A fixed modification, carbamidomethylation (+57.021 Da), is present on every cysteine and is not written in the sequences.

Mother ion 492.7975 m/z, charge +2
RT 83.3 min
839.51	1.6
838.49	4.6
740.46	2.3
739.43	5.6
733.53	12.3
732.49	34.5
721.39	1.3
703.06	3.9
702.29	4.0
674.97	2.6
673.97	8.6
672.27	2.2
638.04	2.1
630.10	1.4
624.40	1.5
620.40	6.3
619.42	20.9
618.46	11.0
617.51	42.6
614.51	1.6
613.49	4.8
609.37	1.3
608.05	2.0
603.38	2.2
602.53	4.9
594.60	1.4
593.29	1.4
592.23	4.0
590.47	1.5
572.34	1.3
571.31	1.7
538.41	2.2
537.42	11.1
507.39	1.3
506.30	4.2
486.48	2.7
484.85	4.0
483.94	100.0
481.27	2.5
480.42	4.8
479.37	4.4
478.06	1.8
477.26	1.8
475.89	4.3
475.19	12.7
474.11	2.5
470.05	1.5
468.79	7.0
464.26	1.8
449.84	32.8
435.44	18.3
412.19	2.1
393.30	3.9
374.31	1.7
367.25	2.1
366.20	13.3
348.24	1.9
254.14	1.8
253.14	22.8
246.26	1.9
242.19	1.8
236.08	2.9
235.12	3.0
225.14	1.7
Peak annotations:
y3 393.30
y4 506.30
y5 619.42
y6 732.49
y7^2 435.44
b2 253.14
b3 366.20
b4 479.37
b5 592.23
b6 739.43
b7 838.49
b2-18 235.12
p-18^2 483.94
b3 isotope 367.25
y4 isotope 507.39
b5 isotope 593.29
y5 isotope 620.40
y6 isotope 733.53
b6 isotope 740.46
b7 isotope 839.51
Peptide: N(deam)HILLFVK
Estimated confidence: 99%
Other contenders: nothing close
Formula: C48H77N11O11 | Intensity explained: 56% | Cleavages seen: 7 of 7 | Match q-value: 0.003

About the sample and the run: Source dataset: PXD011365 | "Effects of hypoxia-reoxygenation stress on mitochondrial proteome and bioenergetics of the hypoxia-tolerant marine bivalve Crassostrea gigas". Source organism: Magallana gigas. Protease: trypsin. Fragmentation: CID. Fragment tolerance: 0.5 m/z.